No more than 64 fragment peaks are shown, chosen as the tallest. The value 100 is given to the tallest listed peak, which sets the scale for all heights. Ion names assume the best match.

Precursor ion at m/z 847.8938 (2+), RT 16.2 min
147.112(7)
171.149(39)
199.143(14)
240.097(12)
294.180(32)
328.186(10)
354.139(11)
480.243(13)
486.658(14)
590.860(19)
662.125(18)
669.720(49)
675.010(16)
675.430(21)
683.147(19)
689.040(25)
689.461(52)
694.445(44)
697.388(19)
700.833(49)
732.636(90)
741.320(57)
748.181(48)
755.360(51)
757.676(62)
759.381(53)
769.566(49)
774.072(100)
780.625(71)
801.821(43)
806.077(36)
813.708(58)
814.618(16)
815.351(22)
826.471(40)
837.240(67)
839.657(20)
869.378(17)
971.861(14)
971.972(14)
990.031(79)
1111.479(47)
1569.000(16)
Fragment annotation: y1 at 147.112 | y2 at 294.180 | y4 at 480.243 | y6 at 741.320 | y7 at 869.378 | y9 at 1111.479 | b2 at 199.143 | b3 at 328.186 | a2 at 171.149
Peptide: VVEQQNQQNM(ox)DAFK
How sure: almost certain, 99%
Modified residues: oxidation on M10
Chemical formula: C70H111N21O26S
Theoretical neutral mass: 1693.7730 Da
Precursor error: +0.0 ppm
Bonds covered: 8 of 13
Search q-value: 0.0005
From protein: Kinesin-like protein (SS50377_14110, V6LQY3)
Location: 465-478
Order not shown by the fragments: N6-Q7, N9-M10, D11-A12

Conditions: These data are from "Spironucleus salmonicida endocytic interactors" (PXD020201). Origin (species): Spironucleus salmonicida. Sample conditions: extract: native anti-HA co-immunoprecipitation eluate. Proteins were cut into peptides with trypsin. Instrument | Orbitrap Fusion Lumos.